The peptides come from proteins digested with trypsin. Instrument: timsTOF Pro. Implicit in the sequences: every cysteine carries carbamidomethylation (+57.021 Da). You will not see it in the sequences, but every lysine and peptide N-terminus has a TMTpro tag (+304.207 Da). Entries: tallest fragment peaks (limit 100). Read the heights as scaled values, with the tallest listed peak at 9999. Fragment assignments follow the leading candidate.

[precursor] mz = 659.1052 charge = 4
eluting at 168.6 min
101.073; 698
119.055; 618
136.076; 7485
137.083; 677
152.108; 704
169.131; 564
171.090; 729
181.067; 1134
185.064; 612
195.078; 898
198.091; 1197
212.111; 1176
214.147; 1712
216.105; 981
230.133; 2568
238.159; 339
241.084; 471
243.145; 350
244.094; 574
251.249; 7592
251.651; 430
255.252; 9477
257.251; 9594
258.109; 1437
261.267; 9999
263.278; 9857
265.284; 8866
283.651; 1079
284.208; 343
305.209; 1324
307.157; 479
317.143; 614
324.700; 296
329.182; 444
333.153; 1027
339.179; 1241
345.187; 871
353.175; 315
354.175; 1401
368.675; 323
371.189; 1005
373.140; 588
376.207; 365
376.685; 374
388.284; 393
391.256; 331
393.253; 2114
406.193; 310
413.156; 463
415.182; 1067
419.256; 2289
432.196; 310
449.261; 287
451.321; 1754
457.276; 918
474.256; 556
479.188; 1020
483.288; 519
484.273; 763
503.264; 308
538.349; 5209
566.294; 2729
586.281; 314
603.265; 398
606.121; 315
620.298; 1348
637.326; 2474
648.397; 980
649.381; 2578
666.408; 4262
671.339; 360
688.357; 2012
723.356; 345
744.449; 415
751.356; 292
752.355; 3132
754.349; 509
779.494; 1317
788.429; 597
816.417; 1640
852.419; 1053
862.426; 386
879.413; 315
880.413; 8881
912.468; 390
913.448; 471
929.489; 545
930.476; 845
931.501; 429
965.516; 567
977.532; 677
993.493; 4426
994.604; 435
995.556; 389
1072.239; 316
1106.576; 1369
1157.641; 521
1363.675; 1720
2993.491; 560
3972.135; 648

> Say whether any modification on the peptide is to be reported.
Yes. Modification entry: oxidation on M2.

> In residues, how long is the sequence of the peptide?
Residues: 17.

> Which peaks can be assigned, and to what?
- 451.32: y1
- 538.35: y2
- 666.41: y3
- 779.49: y4
- 1157.64: y7
- 419.26: b1
- 566.29: b2
- 637.33: b3
- 752.36: b4
- 880.41: b5
- 993.49: b6
- 1106.58: b7
- 1363.68: b9
- 648.40: y3-H2O
- 649.38: y3-NH3
- 324.70: y3-H2O^2
- 620.30: b3-NH3
- 688.36: b4-CH4SO
- 816.42: b5-CH4SO
- 391.26: a1
- 852.42: a5
- 329.18: internal SQI
- 371.19: internal IQE
- 406.19: internal EIY
- 483.29: internal QIIQ
- 484.27: internal IIQE
- 136.08: immonium Y

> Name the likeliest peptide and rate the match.
1) NM[Oxidation]ADQIIQEIYSQIQSK - very strong, 99%

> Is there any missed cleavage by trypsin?
None.

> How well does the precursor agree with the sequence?
m/z (calc) = 659.1080; error = -4.2 ppm.

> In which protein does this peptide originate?
Transketolase (Tkt, G3GUU5), residues 265 to 281.

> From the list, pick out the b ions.
b1, b2, b3, b4, b5, b6, b7 and b9.